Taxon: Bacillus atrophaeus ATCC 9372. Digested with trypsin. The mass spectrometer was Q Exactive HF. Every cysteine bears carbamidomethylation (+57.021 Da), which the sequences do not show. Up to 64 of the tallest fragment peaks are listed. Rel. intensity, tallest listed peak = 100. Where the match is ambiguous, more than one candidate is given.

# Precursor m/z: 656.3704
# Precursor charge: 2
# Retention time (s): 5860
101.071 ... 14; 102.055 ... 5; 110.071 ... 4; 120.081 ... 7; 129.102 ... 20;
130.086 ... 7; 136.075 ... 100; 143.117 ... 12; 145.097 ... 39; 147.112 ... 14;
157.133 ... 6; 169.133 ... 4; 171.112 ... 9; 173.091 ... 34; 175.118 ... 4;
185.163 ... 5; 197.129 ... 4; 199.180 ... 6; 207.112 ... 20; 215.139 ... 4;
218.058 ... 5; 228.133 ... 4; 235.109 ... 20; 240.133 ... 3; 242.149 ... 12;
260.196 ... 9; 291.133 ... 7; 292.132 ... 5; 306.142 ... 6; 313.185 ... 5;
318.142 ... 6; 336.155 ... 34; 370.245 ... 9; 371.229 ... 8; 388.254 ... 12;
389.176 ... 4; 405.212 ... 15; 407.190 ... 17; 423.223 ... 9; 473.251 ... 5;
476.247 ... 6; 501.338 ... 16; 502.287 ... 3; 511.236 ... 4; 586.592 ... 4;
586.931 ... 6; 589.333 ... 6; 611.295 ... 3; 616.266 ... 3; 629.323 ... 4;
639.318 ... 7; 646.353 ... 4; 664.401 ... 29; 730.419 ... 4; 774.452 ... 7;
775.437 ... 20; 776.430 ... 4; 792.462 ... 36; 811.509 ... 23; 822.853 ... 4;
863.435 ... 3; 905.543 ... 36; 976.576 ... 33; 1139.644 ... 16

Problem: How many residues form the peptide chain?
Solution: Its length is 11 residues.

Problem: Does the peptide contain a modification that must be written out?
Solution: None to report.

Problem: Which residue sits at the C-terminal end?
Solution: Lysine, i.e. K.

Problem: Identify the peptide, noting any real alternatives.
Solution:
1) TAYAIQYLQLK - 0.99

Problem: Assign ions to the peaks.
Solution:
101.071,Q immonium
129.102,y(1)-H2O
130.086,y(1)-NH3
136.075,Y immonium
145.097,a(2)
147.112,y(1)
173.091,b(2)
207.112,internal AY-CO
235.109,internal AY
242.149,internal IQ
260.196,y(2)
306.142,internal AYA
313.185,internal AIQ
318.142,b(3)-H2O
336.155,b(3)
370.245,y(3)-H2O
371.229,y(3)-NH3
388.254,y(3)
389.176,b(4)-H2O
405.212,internal IQY
407.190,b(4)
476.247,internal YAIQ
501.338,y(4)
664.401,y(5)
775.437,y(6)-NH3
792.462,y(6)
905.543,y(7)
976.576,y(8)
1139.644,y(9)

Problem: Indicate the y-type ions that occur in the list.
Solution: y1, y2, y3, y4, y5, y6, y7, y8 and y9.